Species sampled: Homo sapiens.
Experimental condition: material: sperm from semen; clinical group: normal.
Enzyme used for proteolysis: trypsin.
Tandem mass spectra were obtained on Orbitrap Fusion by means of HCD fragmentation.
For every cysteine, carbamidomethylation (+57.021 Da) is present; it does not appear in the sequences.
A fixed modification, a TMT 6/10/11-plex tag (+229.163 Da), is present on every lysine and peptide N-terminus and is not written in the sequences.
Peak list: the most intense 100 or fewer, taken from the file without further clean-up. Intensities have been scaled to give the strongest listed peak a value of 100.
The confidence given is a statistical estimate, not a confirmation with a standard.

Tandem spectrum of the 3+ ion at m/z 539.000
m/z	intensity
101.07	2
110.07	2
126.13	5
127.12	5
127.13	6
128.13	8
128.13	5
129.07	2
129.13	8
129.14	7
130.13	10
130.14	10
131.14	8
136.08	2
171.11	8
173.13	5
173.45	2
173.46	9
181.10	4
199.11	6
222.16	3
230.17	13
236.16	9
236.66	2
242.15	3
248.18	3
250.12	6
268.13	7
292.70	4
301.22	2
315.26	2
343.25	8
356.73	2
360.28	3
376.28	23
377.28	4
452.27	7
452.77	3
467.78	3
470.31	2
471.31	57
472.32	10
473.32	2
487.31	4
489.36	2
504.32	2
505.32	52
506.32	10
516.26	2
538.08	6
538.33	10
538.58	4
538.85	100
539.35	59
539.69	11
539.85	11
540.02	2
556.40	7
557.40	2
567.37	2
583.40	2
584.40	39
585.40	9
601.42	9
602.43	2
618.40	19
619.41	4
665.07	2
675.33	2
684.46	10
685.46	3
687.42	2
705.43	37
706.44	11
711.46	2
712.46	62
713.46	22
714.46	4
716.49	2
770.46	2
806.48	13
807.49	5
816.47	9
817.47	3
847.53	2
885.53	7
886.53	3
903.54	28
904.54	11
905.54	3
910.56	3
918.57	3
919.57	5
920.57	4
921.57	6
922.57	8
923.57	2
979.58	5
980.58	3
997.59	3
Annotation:
712.46  b4
471.31  b2
505.32  y2
584.40  b3
705.43  y4
903.54  y6
376.28  y1
713.46  b4 isotope
618.40  y3
806.48  y5
230.17  whole tag
706.44  y4 isotope
904.54  y6 isotope
130.13  reporter
130.14  reporter
506.32  y2 isotope
472.32  b2 isotope
684.46  a4
585.40  b3 isotope
171.11  internal PT-CO
129.13  reporter
128.13  reporter
343.25  b1
131.14  reporter
452.27  y6²⁺
556.40  a3
129.14  reporter
885.53  y6-H2O
199.11  internal PT
127.13  reporter
807.49  y5 isotope
128.13  reporter
979.58  b7-H2O
126.13  reporter
127.12  reporter
377.28  y1 isotope
487.31  y2-H2O
181.10  internal PT-H2O
619.41  y3 isotope
714.46  b4 2nd isotope
980.58  b7-H2O isotope
997.59  b7
910.56  b6
242.15  internal QL
452.77  y6²⁺ isotope
685.46  a4 isotope
886.53  y6-H2O isotope
905.54  y6 2nd isotope
315.26  a1
687.42  y4-H2O
101.07  immonium Q
557.40  a3 isotope
567.37  b3-NH3
473.32  b2 2nd isotope
Candidate peptides:
1. IQLQPTSIEK | very strong
PTMs: only the fixed ones
Elemental formula: C67[13C]8H129N15[15N]2O21
Theoretical neutral mass: 1613.9758 Da
Intensity explained: 64%
Bonds covered: 9 of 9
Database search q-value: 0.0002
From protein: Mannose-1-phosphate guanylyltransferase catalytic subunit beta (GMPPB, Q9Y5P6)
Position in protein: 186-195
Protein's organism: Homo sapiens
Residues the ladder does not order: none